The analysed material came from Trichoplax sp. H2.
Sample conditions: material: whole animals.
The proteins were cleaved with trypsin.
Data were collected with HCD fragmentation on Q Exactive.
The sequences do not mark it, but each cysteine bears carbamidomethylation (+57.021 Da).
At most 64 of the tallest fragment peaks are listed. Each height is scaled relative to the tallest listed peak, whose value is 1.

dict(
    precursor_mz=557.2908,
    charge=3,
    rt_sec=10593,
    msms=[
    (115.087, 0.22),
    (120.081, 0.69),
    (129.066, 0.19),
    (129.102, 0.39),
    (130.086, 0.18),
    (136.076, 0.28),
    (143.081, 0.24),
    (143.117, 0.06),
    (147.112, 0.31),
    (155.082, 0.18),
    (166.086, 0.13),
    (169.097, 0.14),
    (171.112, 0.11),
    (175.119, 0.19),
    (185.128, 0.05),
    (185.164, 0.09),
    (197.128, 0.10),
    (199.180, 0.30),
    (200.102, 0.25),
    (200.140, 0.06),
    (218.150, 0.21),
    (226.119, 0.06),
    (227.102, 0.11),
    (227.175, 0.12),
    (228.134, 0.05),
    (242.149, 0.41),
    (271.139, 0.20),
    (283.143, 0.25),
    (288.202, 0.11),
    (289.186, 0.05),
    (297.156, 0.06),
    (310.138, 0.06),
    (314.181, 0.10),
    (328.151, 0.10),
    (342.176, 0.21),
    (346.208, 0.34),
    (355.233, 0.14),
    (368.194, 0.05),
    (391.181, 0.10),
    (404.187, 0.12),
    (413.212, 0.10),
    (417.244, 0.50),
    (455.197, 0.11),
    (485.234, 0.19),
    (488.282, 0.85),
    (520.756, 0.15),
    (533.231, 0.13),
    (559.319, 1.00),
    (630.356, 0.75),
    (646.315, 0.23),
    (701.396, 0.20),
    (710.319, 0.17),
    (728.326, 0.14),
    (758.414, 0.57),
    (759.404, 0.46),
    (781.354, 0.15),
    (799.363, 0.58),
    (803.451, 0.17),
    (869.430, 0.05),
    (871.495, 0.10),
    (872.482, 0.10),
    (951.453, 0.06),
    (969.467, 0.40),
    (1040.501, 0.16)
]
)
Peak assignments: 115.087: int. AA-CO; 129.066: int. GA; 129.102: y1-H2O+; 130.086: y1-NH3+; 143.081: int. AA; 143.117: int. LG-CO; 147.112: y1+; 169.097: b2+; 171.112: int. LG; 185.128: int. AL; 200.102: int. GAA; 200.140: y2-H2O+; 218.150: y2+; 227.102: int. PE; 242.149: int. ALG; 271.139: int. GAAA; 289.186: y3+; 310.138: int. PET-H2O; 328.151: int. PET; 346.208: y4+; 417.244: y5+; 455.197: int. PMPE; 488.282: y6+; 559.319: y7+; 630.356: y8+; 701.396: y9+; 710.319: b7-H2O+; 728.326: b7+; 758.414: y10+; 781.354: b8-H2O+; 799.363: b8+; 871.495: y11+; 951.453: b10-H2O+; 969.467: b10+; 1040.501: b11+
Best candidate: APMPETTALGAAAAAGAAK
ID confidence: 0.99
Lower-ranked matches: none
Formula: C71H120N20O24S
Monoisotopic mass: 1668.8505 Da
Error: +0.0 ppm
Share of listed intensity explained: 66%
Cleavages seen: 13 of 18
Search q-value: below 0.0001
Precursor neutral mass: 1668.851 Da
Stretches of unproven order: A1-P2, M3-T7